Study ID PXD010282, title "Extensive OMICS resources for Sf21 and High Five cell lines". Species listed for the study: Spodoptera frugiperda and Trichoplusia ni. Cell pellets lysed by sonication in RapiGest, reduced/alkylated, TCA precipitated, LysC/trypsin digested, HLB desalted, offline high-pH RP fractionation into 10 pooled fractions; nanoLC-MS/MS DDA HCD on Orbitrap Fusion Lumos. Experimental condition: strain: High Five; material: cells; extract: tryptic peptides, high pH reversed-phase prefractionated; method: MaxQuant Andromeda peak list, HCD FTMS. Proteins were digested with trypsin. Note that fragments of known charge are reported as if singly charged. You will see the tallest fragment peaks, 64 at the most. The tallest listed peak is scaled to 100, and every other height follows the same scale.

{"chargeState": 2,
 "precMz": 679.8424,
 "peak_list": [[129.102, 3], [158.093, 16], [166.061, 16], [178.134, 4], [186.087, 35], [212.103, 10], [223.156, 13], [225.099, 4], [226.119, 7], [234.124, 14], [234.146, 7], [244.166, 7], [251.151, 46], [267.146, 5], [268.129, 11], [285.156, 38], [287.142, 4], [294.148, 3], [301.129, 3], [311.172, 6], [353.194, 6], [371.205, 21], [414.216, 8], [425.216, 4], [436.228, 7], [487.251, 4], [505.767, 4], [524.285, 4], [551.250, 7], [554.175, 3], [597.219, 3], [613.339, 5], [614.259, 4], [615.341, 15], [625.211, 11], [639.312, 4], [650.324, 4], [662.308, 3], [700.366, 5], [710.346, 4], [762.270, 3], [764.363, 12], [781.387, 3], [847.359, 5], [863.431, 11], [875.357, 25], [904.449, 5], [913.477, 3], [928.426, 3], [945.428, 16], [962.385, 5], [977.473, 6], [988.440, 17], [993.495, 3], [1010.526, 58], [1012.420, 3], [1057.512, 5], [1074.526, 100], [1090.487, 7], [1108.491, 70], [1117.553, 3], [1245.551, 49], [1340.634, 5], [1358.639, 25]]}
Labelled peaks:
y1-H2O: 129.102
a2: 158.093
b2: 186.087
b3-H2O: 267.146
b3-NH3: 268.129
b3: 285.156
y2: 294.148
internal-VPN: 311.172
internal-PNVN: 425.216
y4: 436.228
y5-CH4SO: 487.251
internal-PNVNV: 524.285
y5: 551.250
internal-PNVNVD: 639.312
y6: 650.324
y7-CH4SO: 700.366
y7: 764.363
y8: 863.431
y9-CH4SO: 913.477
y9: 977.473
y10-CH4SO: 1010.526
y10: 1074.526
Sequence: NAVPNVNVDAAM(+15.99)K
How sure: confident
Chemical formula: C56H95N17O20S | Calculated monoisotopic mass: 1357.6660 Da | Bond coverage: 9 of 12 | Source protein: Nuclear RNA export factor 1 (LOC113495664, A0A7E5VQ76) | Precursor neutral mass: 1357.670 Da | Order not shown by the fragments: N1-A2, M12-K13